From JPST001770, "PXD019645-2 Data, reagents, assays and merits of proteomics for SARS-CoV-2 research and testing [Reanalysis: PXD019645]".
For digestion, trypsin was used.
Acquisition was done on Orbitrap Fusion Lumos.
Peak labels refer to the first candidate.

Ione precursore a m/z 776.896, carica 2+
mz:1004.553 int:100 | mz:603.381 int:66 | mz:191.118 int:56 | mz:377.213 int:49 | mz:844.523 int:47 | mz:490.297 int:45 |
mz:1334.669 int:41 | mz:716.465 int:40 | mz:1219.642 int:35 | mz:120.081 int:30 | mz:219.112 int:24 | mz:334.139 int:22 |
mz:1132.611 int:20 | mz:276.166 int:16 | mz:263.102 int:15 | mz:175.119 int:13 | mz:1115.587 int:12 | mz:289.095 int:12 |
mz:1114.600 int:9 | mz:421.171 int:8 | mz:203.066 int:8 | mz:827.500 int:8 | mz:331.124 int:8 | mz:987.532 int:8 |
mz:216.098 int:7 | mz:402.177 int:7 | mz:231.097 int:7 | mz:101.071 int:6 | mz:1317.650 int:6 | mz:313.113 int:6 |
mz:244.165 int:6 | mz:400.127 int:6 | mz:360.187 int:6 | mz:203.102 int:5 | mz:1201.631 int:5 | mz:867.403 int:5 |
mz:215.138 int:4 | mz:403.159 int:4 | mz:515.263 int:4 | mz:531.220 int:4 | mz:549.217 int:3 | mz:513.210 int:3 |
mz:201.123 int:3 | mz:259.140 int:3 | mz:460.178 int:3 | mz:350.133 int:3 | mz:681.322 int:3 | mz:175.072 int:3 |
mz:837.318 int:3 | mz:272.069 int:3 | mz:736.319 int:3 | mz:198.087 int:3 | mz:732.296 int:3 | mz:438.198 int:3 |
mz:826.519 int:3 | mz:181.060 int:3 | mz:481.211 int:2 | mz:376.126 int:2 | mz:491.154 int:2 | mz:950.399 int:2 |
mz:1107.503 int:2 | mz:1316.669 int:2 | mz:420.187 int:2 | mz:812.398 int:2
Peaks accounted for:
immonium Q 101.07
immonium F 120.08
internal-DS-CO 175.07
y1 175.12
a2 191.12
internal-SQ-H2O 198.09
internal-DS 203.07
internal-TT 203.10
internal-LT 215.14
internal-SQ 216.10
b2 219.11
y2-NH3 259.14
internal-FD 263.10
y2 276.17
internal-QC(cam) 289.10
internal-DSQ-H2O 313.11
internal-DSQ 331.12
b3 334.14
internal-FDS 350.13
y3-NH3 360.19
internal-SQC(cam) 376.13
y3 377.21
internal-C(cam)QI 402.18
b4-H2O 403.16
b4 421.17
y4 490.30
internal-DSQC(cam) 491.15
internal-C(cam)QIL 515.26
b5-H2O 531.22
y5 603.38
y6 716.47
y7-H2O 826.52
y7-NH3 827.50
b7 837.32
y7 844.52
b8 950.40
y8-NH3 987.53
y8 1004.55
y9-H2O 1114.60
y9-NH3 1115.59
y9 1132.61
y10-H2O 1201.63
y10 1219.64
y11-H2O 1316.67
y11-NH3 1317.65
y11 1334.67
Proposed peptide: AFDSQC(cam)QILLTTR
Reliability: 99%
PTMs: carbamidomethylation on C6; Elemental formula: C66H109N19O22S; Backbone bonds with an ion: 11 of 12; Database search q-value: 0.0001